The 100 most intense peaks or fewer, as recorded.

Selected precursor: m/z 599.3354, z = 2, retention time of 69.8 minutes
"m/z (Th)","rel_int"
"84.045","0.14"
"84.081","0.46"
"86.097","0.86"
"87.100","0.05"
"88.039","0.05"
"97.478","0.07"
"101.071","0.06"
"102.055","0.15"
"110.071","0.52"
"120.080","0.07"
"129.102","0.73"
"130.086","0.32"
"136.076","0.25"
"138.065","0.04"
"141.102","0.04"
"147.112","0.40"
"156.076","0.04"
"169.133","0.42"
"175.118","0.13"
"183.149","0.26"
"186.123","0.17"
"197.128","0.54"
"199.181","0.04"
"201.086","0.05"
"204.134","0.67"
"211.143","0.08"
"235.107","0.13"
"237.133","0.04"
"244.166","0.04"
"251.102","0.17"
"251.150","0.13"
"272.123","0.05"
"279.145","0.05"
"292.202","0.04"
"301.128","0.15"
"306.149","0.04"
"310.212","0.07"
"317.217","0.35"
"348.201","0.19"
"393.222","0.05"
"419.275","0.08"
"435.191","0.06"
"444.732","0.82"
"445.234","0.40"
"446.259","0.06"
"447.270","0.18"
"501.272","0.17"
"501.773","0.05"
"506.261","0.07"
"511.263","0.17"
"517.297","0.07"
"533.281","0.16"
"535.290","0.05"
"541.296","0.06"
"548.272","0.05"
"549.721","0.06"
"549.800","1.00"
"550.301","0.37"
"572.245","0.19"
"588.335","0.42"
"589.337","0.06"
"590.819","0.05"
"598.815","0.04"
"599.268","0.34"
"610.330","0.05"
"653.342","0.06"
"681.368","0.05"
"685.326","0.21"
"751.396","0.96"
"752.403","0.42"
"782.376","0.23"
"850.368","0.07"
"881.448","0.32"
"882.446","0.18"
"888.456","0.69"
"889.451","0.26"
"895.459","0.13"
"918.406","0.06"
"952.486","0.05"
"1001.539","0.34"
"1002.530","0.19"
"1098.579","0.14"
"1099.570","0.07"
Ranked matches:
* VPLHYAAELGK (0.99)
Molecular formula: C56H88N14O15
Theoretical neutral mass: 1196.6554 Da
Intensity explained: 81%
Backbone bonds with an ion: 10 of 10
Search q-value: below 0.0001
From protein: Phosphate system positive regulatory protein PHO81 (PHO81, P17442)
Protein positions: 426-436
Taxon: Saccharomyces cerevisiae
Measured neutral mass: 1196.656 Da
Residues whose order the peaks leave open: none
Annotation: y1 +K (147.112), y2 +G (204.134), y3 +L (317.217), y4 +E (446.259), y5 +A (517.297), y6 +A (588.335), y7 +Y (751.396), y8 +H (888.456), y8++ (444.732), y9 +L (1001.539), y9++ (501.272), y10 +P (1098.579), y10++ (549.800), b2 +VP (197.128), b3 +L (310.212), b4 +H (447.270), b5 +Y (610.330), b6 +A (681.368), b8 +AE (881.448), y1-H2O (129.102), y1-NH3 (130.086), y2-H2O (186.123), b3-H2O (292.202), a2 (169.133), a4 (419.275), precursor-NH3++ (590.819), int PL-CO (183.149), int AE (201.086), int PL (211.143), int YA (235.107), int LH (251.150), int AAE (272.123), int HY (301.128), int PLH (348.201), int PLHY (511.263), int PLHYAA (653.342), immonium E-H2O (84.045), immonium K-NH3 (84.081), immonium L/I (86.097), immonium E (102.055), immonium H (110.071), immonium Y (136.076), immonium L/I isotope (87.100), y8++ isotope (445.234), y9++ isotope (501.773), y10++ isotope (550.301), y6 isotope (589.337), y7 isotope (752.403), b8 isotope (882.446)

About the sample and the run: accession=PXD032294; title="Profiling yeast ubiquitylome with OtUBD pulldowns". Sample origin: Saccharomyces cerevisiae. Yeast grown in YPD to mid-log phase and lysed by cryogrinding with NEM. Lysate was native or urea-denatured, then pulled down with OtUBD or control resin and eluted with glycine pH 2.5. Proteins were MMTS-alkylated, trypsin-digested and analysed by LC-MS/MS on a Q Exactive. The sample: material: whole cell lysate, affinity pulldown eluate; medium: YPD; time: mid-exponential phase. Digestion: trypsin. Data acquired on Q Exactive.